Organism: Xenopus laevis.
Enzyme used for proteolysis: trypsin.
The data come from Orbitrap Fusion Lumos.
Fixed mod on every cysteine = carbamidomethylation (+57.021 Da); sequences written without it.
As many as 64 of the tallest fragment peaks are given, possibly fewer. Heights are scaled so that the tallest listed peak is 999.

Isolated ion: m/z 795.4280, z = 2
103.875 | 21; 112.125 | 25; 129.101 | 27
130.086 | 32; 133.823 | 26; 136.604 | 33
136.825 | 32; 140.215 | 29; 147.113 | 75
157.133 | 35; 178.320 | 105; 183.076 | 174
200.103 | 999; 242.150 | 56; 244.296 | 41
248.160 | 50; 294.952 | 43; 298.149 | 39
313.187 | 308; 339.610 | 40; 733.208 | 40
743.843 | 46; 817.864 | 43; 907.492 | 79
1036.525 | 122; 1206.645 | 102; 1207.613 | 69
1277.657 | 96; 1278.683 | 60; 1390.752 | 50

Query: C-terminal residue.
It is lysine (K).

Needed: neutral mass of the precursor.
The neutral mass is 1588.841 Da, from (m/z − 1.00728) × 2.

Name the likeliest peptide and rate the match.
1) AQIAGLESSLRDTTK (99%)

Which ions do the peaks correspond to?
129.101: y1-18 | 130.086: y1-17 | 147.113: y1 | 183.076: b2-17 | 200.103: b2 | 242.150: internal QI | 248.160: y2 | 313.187: b3 | 907.492: y8 | 1036.525: y9 | 1277.657: y12 | 1390.752: y13